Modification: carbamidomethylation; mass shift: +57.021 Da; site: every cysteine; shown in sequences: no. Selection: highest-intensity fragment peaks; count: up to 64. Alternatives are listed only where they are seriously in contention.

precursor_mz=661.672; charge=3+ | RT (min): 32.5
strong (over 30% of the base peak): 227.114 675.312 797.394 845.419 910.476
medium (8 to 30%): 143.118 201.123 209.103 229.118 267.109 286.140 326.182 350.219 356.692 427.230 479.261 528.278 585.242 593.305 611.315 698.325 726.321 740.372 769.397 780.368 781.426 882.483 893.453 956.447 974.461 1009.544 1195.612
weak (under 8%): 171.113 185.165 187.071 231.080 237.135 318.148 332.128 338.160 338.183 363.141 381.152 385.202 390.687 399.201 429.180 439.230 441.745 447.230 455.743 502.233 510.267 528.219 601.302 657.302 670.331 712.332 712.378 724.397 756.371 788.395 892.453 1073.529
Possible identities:
1) VIHENFGIVEGLM[Oxidation]TTVHA: very high
Elemental formula: C88H139N23O27S | Calculated mass: 1981.9931 Da | Bond coverage: 14 of 17 | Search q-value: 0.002 | Protein: Glyceraldehyde-3-phosphate dehydrogenase (Cthe_0137, A3DBP9) | Position in protein: 162-179 | Specificity: one end was not made by the enzyme
Marked peaks:
m/z 143.12: int GI-CO
m/z 171.11: int GI
m/z 185.17: a(2)
m/z 187.07: int EG
m/z 201.12: int TV
m/z 209.10: y(2)-H2O
m/z 227.11: y(2)
m/z 229.12: int VE
m/z 237.14: int VH
m/z 267.11: int HE
m/z 286.14: int VEG
m/z 318.15: int GLM[Oxidation]
m/z 326.18: y(3)
m/z 338.16: y(6) 2+
m/z 338.18: int TVH
m/z 350.22: b(3)
m/z 363.14: int HEN-H2O
m/z 381.15: int HEN
m/z 390.69: b(7)-NH3 2+
m/z 399.20: b(7) 2+
m/z 427.23: y(4)
m/z 439.23: int TTVH
m/z 447.23: b(8)-NH3 2+
m/z 455.74: b(8) 2+
m/z 479.26: b(4)
m/z 510.27: y(5)-H2O
m/z 528.22: int HENF
m/z 528.28: y(5)
m/z 593.31: b(5)
m/z 611.32: y(6)-CH4SO
m/z 657.30: y(6)-H2O
m/z 675.31: y(6)
m/z 712.38: a(6)
m/z 724.40: y(7)-CH4SO
m/z 740.37: b(6)
m/z 769.40: a(7)
m/z 780.37: b(7)-NH3
m/z 788.40: y(7)
m/z 797.39: b(7)
m/z 845.42: y(8)
m/z 882.48: a(8)
m/z 893.45: b(8)-NH3
m/z 910.48: b(8)
m/z 956.45: y(9)-H2O
m/z 974.46: y(9)
m/z 1009.54: b(9)
m/z 1073.53: y(10)
m/z 1195.61: b(11)

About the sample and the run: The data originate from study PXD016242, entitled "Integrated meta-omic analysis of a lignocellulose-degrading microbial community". Recorded for this sample: organism: SEM1b microbial consortium (Ruminiclostridium thermocellum, Coprothermobacter proteolyticus, Methanothermobacter thermautotrophicus and others); material: cells from culture; medium: spruce cellulose medium; time: 13 h. Peptides were produced with trypsin as the protease. MS2 spectra: HCD, acquired on Q Exactive.